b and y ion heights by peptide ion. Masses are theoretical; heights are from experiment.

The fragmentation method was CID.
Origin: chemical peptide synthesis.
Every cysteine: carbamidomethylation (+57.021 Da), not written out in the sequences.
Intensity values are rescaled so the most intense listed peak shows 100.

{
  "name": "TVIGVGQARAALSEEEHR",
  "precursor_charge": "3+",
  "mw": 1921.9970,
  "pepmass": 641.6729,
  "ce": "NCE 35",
  "mz_values": [201.12, 221.11, 312.18, 314.21, 350.16, 371.23, 393.67, 441.22, 450.21, 470.30, 477.28, 512.80, 521.25, 527.32, 569.34, 570.26, 599.30, 634.82, 655.38, 677.38, 698.85, 699.31, 726.41, 727.36, 741.90, 776.89, 786.34, 805.41, 806.42, 861.95, 874.95, 882.52, 899.42, 911.48, 953.55, 970.46, 1024.59, 1041.50, 1137.67, 1197.60, 1224.71],
  "intensity_values": [4, 1, 1, 2, 1, 2, 2, 2, 2, 1, 3, 4, 1, 1, 5, 5, 4, 3, 1, 1, 3, 5, 1, 37, 1, 13, 7, 57, 4, 100, 1, 1, 3, 2, 8, 1, 1, 1, 1, 1, 1],
  "ion": ["b_2", "y_3 2+", "y_2", "b_3", "y_5 2+", "b_4", "y_6 2+", "y_3", "y_7 2+", "b_5", "b_10 2+", "b_11 2+", "y_9 2+", "b_6", "b_12 2+", "y_4", "y_10 2+", "y_11 2+", "b_7", "b_14 2+", "y_12 2+", "y_5", "b_8", "y_13 2+", "b_15 2+", "y_14 2+", "y_6", "y_15 2+", "b_16 2+", "y_16 2+", "b_17 2+", "b_9", "y_7", "y_17 2+", "b_10", "y_8", "b_11", "y_9", "b_12", "y_10", "b_13"]
}

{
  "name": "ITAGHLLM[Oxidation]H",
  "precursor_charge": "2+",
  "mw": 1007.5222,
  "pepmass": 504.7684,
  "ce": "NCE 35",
  "mz_values": [156.08, 215.14, 265.14, 286.18, 297.17, 303.11, 333.67, 343.20, 353.72, 362.18, 397.70, 416.20, 427.23, 448.23, 480.26, 529.28, 593.34, 666.34, 706.42, 723.36, 794.40, 853.46, 895.45],
  "intensity_values": [27, 14, 1, 1, 1, 11, 15, 5, 2, 13, 97, 41, 4, 100, 18, 24, 17, 17, 17, 29, 54, 51, 8],
  "ion": ["y_1", "b_2", "y_4 2+", "b_3", "b_6 2+", "y_2", "y_5 2+", "b_4", "b_7 2+", "y_6 2+", "y_7 2+", "y_3", "b_8 2+", "y_8 2+", "b_5", "y_4", "b_6", "y_5", "b_7", "y_6", "y_7", "b_8", "y_8"]
}

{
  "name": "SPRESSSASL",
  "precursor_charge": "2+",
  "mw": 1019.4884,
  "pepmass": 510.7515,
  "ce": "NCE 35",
  "mz_values": [185.09, 219.13, 279.14, 290.17, 322.65, 341.19, 366.17, 377.20, 401.69, 418.71, 445.20, 464.24, 467.24, 470.24, 551.27, 557.27, 644.30, 680.31, 731.33, 802.37, 836.41, 889.40, 933.46],
  "intensity_values": [1, 55, 1, 9, 2, 5, 1, 4, 15, 19, 94, 5, 2, 8, 4, 8, 12, 2, 26, 100, 1, 19, 1],
  "ion": ["b_2", "y_2", "b_5 2+", "y_3", "b_6 2+", "b_3", "b_7 2+", "y_4", "b_8 2+", "y_8 2+", "b_9 2+", "y_5", "y_9 2+", "b_4", "y_6", "b_5", "b_6", "y_7", "b_7", "b_8", "y_8", "b_9", "y_9"]
}

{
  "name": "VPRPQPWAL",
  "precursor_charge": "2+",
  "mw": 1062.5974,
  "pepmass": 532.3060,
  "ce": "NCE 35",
  "mz_values": [197.13, 203.14, 289.67, 338.20, 353.23, 389.22, 431.24, 434.25, 450.28, 466.76, 482.77, 486.27, 578.34, 614.33, 675.39, 711.38, 861.47, 867.48, 932.51, 964.54],
  "intensity_values": [1, 6, 1, 2, 5, 1, 17, 1, 1, 100, 8, 22, 28, 1, 2, 5, 19, 1, 8, 1],
  "ion": ["b_2", "y_2", "b_5 2+", "b_6 2+", "b_3", "y_3", "b_7 2+", "y_7 2+", "b_4", "b_8 2+", "y_8 2+", "y_4", "b_5", "y_5", "b_6", "y_6", "b_7", "y_7", "b_8", "y_8"]
}

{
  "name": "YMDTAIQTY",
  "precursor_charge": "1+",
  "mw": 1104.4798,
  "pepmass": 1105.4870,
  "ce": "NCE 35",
  "mz_values": [410.14, 411.19, 511.19, 524.27, 582.22, 595.31, 695.31, 696.36, 811.38, 823.37, 924.41, 942.42],
  "intensity_values": [14, 8, 7, 9, 27, 3, 100, 9, 12, 71, 98, 6],
  "ion": ["b_3", "y_3", "b_4", "y_4", "b_5", "y_5", "b_6", "y_6", "y_7", "b_7", "b_8", "y_8"]
}

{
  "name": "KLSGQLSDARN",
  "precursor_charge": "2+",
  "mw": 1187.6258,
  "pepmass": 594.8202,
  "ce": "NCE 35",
  "mz_values": [242.19, 289.16, 314.19, 329.22, 338.17, 360.20, 386.24, 402.20, 415.22, 430.71, 450.74, 474.23, 475.23, 514.30, 528.79, 530.77, 562.26, 627.38, 675.34, 714.41, 803.40, 829.44, 860.42, 900.48, 947.45, 1056.58, 1060.54],
  "intensity_values": [4, 1, 1, 1, 1, 80, 3, 1, 1, 1, 1, 1, 4, 3, 14, 4, 16, 6, 13, 2, 3, 100, 9, 2, 45, 1, 19],
  "ion": ["b_2", "y_2", "b_6 2+", "b_3", "y_6 2+", "y_3", "b_4", "y_7 2+", "b_8 2+", "y_8 2+", "b_9 2+", "y_9 2+", "y_4", "b_5", "b_10 2+", "y_10 2+", "y_5", "b_6", "y_6", "b_7", "y_7", "b_8", "y_8", "b_9", "y_9", "b_10", "y_10"]
}

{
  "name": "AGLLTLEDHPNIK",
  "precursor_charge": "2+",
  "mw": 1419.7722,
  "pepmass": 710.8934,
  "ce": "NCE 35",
  "mz_values": [242.15, 260.20, 355.23, 362.19, 374.24, 426.71, 456.28, 471.29, 475.75, 483.26, 524.28, 533.78, 569.37, 581.30, 590.32, 608.35, 637.84, 646.86, 675.37, 698.41, 723.38, 813.44, 852.42, 950.49, 965.51, 1047.55, 1066.55, 1161.59, 1179.64, 1274.67, 1292.72],
  "intensity_values": [13, 5, 7, 1, 8, 1, 12, 96, 1, 4, 6, 23, 8, 11, 66, 57, 7, 21, 11, 9, 28, 20, 85, 83, 81, 3, 100, 10, 11, 29, 2],
  "ion": ["b_3", "y_2", "b_4", "y_6 2+", "y_3", "y_7 2+", "b_5", "y_4", "b_9 2+", "y_8 2+", "b_10 2+", "y_9 2+", "b_6", "b_11 2+", "y_10 2+", "y_5", "b_12 2+", "y_11 2+", "y_12 2+", "b_7", "y_6", "b_8", "y_7", "b_9", "y_8", "b_10", "y_9", "b_11", "y_10", "b_12", "y_11"]
}

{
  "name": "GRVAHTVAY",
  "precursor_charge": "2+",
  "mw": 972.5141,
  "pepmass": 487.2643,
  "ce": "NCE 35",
  "mz_values": [182.08, 214.13, 253.12, 261.15, 311.67, 313.20, 331.17, 352.19, 361.21, 384.24, 396.73, 453.23, 458.75, 521.29, 590.29, 622.34, 661.33, 721.41, 760.40, 792.45],
  "intensity_values": [6, 1, 10, 2, 19, 1, 1, 30, 43, 2, 100, 2, 1, 9, 1, 6, 1, 15, 1, 3],
  "ion": ["y_1", "b_2", "y_2", "b_5 2+", "b_6 2+", "b_3", "y_6 2+", "y_3", "b_7 2+", "b_4", "b_8 2+", "y_4", "y_8 2+", "b_5", "y_5", "b_6", "y_6", "b_7", "y_7", "b_8"]
}

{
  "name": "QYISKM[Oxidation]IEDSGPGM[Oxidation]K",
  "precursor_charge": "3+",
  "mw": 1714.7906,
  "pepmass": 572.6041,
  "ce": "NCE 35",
  "mz_values": [224.61, 253.13, 292.13, 294.15, 296.64, 351.17, 354.16, 384.19, 405.21, 418.68, 440.73, 448.22, 475.22, 492.25, 505.24, 505.25, 548.74, 562.77, 592.28, 606.28, 612.78, 620.34, 634.79, 656.30, 683.32, 707.30, 711.83, 712.84, 767.38, 785.35, 794.37, 836.35, 880.46, 949.43, 1009.50, 1096.46, 1268.58],
  "intensity_values": [5, 2, 7, 2, 7, 3, 8, 5, 7, 27, 4, 31, 34, 4, 38, 38, 16, 11, 29, 6, 18, 3, 4, 100, 5, 60, 19, 86, 3, 12, 9, 21, 1, 3, 1, 1, 1],
  "ion": ["y_4 2+", "y_5 2+", "b_2", "y_2", "y_6 2+", "y_3", "y_7 2+", "b_6 2+", "b_3", "y_8 2+", "b_7 2+", "y_4", "y_9 2+", "b_4", "y_5", "b_8 2+", "y_10 2+", "b_9 2+", "y_6", "b_10 2+", "y_11 2+", "b_5", "b_11 2+", "y_12 2+", "b_12 2+", "y_7", "b_13 2+", "y_13 2+", "b_6", "b_14 2+", "y_14 2+", "y_8", "b_7", "y_9", "b_8", "y_10", "b_11"]
}

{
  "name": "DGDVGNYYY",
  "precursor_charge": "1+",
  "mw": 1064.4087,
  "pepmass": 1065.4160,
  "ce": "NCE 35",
  "mz_values": [345.14, 387.15, 444.17, 508.21, 558.22, 622.25, 679.27, 721.28, 778.34, 884.34, 893.37, 950.39],
  "intensity_values": [1, 1, 1, 1, 8, 2, 7, 54, 11, 100, 3, 1],
  "ion": ["y_2", "b_4", "b_5", "y_3", "b_6", "y_4", "y_5", "b_7", "y_6", "b_8", "y_7", "y_8"]
}

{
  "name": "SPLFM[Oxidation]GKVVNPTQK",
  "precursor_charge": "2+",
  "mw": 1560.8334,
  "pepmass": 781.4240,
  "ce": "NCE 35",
  "mz_values": [275.17, 298.18, 376.22, 389.20, 393.23, 445.24, 457.28, 473.27, 488.27, 545.29, 559.31, 587.31, 592.28, 632.84, 644.34, 649.30, 686.38, 689.38, 708.37, 777.40, 785.45, 876.46, 913.55, 970.57, 975.53, 1089.58, 1117.60, 1186.63, 1264.67, 1287.68, 1377.76, 1415.74],
  "intensity_values": [11, 6, 10, 8, 5, 27, 6, 56, 63, 4, 9, 80, 15, 43, 27, 23, 54, 44, 31, 1, 8, 21, 13, 59, 43, 74, 50, 7, 20, 100, 5, 15],
  "ion": ["y_2", "b_3", "y_3", "b_7 2+", "y_7 2+", "b_4", "y_8 2+", "y_4", "b_9 2+", "b_10 2+", "y_10 2+", "y_5", "b_5", "y_11 2+", "b_12 2+", "b_6", "y_6", "y_12 2+", "b_13 2+", "b_7", "y_7", "b_8", "y_8", "y_9", "b_9", "b_10", "y_10", "b_11", "y_11", "b_12", "y_12", "b_13"]
}

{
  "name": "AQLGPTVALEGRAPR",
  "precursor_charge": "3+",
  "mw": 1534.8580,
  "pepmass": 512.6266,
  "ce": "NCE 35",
  "mz_values": [172.11, 175.12, 200.10, 250.16, 272.17, 278.67, 313.19, 343.19, 343.21, 370.21, 399.73, 435.25, 467.26, 484.79, 499.31, 535.31, 568.31, 583.84, 612.35, 632.85, 667.38, 681.38, 685.37, 732.92, 738.41, 798.46, 851.50, 869.50, 980.54],
  "intensity_values": [1, 1, 41, 1, 1, 2, 18, 1, 1, 5, 1, 3, 1, 1, 1, 1, 1, 21, 100, 1, 1, 1, 1, 1, 1, 1, 1, 1, 1],
  "ion": ["y_3 2+", "y_1", "b_2", "y_4 2+", "y_2", "y_5 2+", "b_3", "y_6 2+", "y_3", "b_4", "y_7 2+", "y_8 2+", "b_5", "y_9 2+", "y_4", "y_10 2+", "b_6", "y_11 2+", "y_12 2+", "b_13 2+", "b_7", "b_14 2+", "y_6", "y_14 2+", "b_8", "y_7", "b_9", "y_8", "b_10"]
}